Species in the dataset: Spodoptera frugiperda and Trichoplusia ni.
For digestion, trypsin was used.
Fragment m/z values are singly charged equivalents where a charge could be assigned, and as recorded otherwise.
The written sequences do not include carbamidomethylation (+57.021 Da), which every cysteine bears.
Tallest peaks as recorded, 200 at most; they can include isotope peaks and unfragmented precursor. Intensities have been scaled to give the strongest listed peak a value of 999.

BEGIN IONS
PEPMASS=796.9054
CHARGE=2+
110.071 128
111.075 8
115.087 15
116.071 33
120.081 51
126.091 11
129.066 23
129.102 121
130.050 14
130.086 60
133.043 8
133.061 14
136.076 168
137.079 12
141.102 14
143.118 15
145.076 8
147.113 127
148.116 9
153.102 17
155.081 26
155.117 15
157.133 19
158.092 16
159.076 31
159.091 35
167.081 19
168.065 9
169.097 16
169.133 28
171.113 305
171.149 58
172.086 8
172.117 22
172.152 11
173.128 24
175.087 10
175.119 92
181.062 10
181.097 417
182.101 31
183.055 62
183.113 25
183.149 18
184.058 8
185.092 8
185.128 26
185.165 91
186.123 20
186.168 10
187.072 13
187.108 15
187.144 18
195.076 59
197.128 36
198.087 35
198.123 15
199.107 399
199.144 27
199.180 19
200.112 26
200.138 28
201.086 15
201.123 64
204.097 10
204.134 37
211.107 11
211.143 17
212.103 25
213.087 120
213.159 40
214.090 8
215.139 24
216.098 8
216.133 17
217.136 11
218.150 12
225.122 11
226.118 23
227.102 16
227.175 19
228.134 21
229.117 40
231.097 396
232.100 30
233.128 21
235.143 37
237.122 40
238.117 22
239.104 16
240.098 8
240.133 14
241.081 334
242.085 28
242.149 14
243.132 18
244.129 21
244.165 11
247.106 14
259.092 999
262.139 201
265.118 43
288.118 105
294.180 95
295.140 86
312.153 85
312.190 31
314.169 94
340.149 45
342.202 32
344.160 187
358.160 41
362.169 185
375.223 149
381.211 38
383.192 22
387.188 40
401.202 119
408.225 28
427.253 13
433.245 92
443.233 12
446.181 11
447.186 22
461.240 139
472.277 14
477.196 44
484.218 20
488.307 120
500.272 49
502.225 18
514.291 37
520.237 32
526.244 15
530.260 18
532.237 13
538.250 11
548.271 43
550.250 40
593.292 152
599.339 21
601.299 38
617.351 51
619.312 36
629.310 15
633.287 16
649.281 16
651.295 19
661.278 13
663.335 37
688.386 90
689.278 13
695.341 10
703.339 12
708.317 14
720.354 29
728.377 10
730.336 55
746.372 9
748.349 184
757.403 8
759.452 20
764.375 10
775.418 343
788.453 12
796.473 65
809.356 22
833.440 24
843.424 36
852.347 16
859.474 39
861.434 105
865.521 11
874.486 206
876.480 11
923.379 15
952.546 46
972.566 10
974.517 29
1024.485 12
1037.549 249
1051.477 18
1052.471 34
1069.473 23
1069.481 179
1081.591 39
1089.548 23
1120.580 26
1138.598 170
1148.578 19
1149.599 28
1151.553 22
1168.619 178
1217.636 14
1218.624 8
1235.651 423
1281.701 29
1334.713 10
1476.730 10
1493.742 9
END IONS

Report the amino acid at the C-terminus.
Residue: lysine (K).

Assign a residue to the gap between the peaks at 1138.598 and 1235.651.
Observed 97.053, residue mass 97.053, matched to proline (P).

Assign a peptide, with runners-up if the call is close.
EEVPTYVSAEIIDK [very high]

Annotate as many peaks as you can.
b2 at 259.092; y11 at 1235.651; internal PT-H2O at 181.097; internal PT at 199.107; a2 at 231.097; y7 at 775.418; b2-H2O at 241.081; internal PT-CO at 171.113; y9 at 1037.549; y8 at 874.486; y2 at 262.139; internal PTY-H2O at 344.160; internal PTY at 362.169; y10 at 1138.598; imm. Y at 136.076; y3 at 375.223; internal VPTY at 461.240; y1 at 147.113; y1-H2O at 129.102; y4 at 488.307; internal SAEI at 401.202; internal SAE at 288.118; internal AEI at 314.169; y6 at 688.386; internal EV-CO at 201.123; y1-NH3 at 130.086; y5 at 617.351; b3-H2O at 340.149; internal PTYVS at 548.271; internal TY at 265.118; b3 at 358.160; internal TY-CO at 237.122; internal EV at 229.117; internal VSAE at 387.188; internal VP at 197.128; internal PTYVSA at 619.312; internal IID at 342.202; internal PT-H2O M+1 at 182.101; internal SA at 159.076; a2 M+1 at 232.100; b2-H2O M+1 at 242.085; internal VP-CO at 169.133; y10-H2O at 1120.580; internal PT M+1 at 200.112; internal EI-CO at 215.139; internal PT-CO M+1 at 172.117; y2-H2O at 244.129; y5-H2O at 599.339; internal II-CO at 199.180; internal II at 227.175; internal EI at 243.132; internal VS-H2O at 169.097; internal VS at 187.108; internal AE at 201.086; internal TY-H2O at 247.106; y11-H2O at 1217.636; internal AEII at 427.253; imm. Y M+1 at 137.079; b5-H2O at 538.250; internal EI-H2O at 225.122; internal EV-H2O at 211.107; y12 at 1334.713; y1 M+1 at 148.116; y7-H2O at 757.403; y11-NH3 at 1218.624

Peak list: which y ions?
y1, y2, y3, y4, y5, y6, y7, y8, y9, y10, y11 and y12.

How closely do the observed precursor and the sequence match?
The m/z should be 796.9063 in theory, so the error is -1.2 ppm.